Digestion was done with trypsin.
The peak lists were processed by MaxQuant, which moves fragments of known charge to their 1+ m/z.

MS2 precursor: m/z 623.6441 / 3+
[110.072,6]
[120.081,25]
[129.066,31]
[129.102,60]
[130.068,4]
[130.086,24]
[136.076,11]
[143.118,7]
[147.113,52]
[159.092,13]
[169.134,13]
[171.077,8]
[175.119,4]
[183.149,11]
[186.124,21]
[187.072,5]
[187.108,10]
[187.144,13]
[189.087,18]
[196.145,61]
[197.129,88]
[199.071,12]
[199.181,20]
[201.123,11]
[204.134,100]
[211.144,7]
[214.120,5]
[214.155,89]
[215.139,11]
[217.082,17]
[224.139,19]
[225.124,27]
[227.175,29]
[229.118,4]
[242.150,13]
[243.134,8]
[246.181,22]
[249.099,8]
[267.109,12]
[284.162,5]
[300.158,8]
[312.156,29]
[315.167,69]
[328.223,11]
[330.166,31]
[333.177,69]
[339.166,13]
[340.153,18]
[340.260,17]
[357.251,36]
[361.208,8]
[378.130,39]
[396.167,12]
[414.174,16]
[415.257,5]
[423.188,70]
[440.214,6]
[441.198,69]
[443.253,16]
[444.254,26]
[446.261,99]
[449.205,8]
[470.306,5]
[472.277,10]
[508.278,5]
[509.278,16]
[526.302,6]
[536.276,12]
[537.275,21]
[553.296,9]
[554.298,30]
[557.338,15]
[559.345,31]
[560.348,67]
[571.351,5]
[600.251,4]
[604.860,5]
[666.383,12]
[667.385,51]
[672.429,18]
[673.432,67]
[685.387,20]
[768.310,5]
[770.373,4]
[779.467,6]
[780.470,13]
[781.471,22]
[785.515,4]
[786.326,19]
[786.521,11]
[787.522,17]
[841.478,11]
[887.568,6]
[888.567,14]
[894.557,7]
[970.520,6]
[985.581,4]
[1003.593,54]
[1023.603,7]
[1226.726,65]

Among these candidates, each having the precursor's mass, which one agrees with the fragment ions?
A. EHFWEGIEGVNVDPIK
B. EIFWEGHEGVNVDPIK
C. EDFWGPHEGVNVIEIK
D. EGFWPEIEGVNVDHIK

A = EHFWEGIEGVNVDPIK. The number of matched b and y ions is 11 for A, 9 for B, 1 for C and 2 for D.

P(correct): 99%
Peak identities: [(110.072, "imm H"), (120.081, "imm F"), (129.102, "y1-H2O"), (130.086, "y1-NH3"), (147.113, "y1"), (159.092, "imm W"), (249.099, "b2-H2O"), (267.109, "b2"), (357.251, "y3"), (396.167, "b3-H2O"), (414.174, "b3"), (441.198, "b7-H2O++"), (472.277, "y4"), (571.351, "y5"), (600.251, "b4"), (685.387, "y6"), (768.310, "b6-H2O"), (786.326, "b6"), (841.478, "y8"), (970.520, "y9")]